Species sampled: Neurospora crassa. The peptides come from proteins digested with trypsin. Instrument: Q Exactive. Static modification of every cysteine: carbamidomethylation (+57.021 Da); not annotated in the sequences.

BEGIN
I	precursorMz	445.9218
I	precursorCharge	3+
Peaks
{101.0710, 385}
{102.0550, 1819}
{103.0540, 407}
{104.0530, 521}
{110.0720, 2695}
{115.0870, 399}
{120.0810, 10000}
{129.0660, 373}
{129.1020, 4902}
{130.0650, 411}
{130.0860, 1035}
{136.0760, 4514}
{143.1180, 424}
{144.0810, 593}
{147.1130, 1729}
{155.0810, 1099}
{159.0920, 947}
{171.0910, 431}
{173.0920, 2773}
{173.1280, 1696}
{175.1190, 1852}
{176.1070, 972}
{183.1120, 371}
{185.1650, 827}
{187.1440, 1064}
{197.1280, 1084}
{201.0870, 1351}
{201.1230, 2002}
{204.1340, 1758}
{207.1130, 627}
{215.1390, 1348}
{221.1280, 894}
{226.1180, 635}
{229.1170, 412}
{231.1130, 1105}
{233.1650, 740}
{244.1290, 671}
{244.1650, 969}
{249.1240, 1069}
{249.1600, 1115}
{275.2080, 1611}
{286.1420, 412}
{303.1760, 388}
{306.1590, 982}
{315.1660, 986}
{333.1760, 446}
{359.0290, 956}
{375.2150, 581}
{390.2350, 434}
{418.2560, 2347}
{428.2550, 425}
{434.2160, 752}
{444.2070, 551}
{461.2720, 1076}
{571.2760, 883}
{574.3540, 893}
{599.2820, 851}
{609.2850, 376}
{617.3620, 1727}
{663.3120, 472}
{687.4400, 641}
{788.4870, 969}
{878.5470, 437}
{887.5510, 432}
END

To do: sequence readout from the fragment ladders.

The precursor has m/z 445.9218 and charge 3+, which gives a neutral mass of 1334.744 Da.

y ladder as read from the C-terminus, with water plus a proton (19.018) as the base:
y1 147.1130: +128.0952 = K
y2 275.2080: +128.0950 = K
y3 390.2350: +115.0270 = D
y4 461.2720: +71.0370 = A
y5 574.3540: +113.0820 = L/I
y6 687.4400: +113.0860 = L/I
y7 788.4870: +101.0470 = T
y8 887.5510: +99.0640 = V
What remains between the final y ion and the whole peptide (MH+)? 448.20 = an unassigned stretch

Putting the steps together: [gap 448.20]VTLLADKK. This is not a full sequence. L stands for leucine or isoleucine, which have the same mass.

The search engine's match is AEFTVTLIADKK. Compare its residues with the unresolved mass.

448.20: AEFT, 448.196 by calculation
Whole peptide: calculated 1334.745 Da, measured 1334.744.

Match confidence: confident
Peak identities: imm(E) at 102.0550, imm(F) at 120.0810, y1-H2O at 129.1020, y1-NH3 at 130.0860, y1 at 147.1130, a2 at 173.0920, b2 at 201.0870, y2 at 275.2080, internal ADK at 315.1660, y3 at 390.2350, y4 at 461.2720, y5 at 574.3540, y6 at 687.4400, y7 at 788.4870, y8 at 887.5510